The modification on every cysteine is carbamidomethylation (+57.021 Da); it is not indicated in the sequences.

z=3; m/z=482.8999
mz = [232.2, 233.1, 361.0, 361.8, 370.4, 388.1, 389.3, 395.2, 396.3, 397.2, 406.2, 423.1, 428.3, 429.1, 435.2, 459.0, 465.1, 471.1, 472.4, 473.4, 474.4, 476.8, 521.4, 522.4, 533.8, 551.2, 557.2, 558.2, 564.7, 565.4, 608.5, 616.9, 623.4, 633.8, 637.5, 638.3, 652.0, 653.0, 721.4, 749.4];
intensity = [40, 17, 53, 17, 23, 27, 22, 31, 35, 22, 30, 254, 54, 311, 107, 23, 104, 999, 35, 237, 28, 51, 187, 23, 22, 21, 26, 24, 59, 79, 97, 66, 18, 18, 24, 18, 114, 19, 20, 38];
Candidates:
1. GSSSSGEPSIHFVR | 0.90
Mods: none; Chemical formula: C61H95N19O22; Intensity explained: 29%; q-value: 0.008; Order taken from the database: G1-S2, G6-E7, P8-R14
Peak annotations: 428.3 y7^2; 521.4 y9^2; 564.7 y10^2; 608.5 y11^2; 652.0 y12^2; 232.2 b3; 406.2 b5; 429.1 y12-H2O^3; 435.2 y12^3 or a6

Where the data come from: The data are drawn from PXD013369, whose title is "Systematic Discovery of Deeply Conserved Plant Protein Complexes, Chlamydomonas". organism=Chlamydomonas reinhardtii. The sample: run type: fraction series; strain: UTEX 2337 (cell wall-less); material: whole cells; extract: nuclear extract (CelLytic PN kit); method: size exclusion fractionation (BioSep-SEC-s4000), Orbitrap Fusion; fraction: 34. Proteins were digested with trypsin. Expect fragment mass errors of up to 0.5 m/z.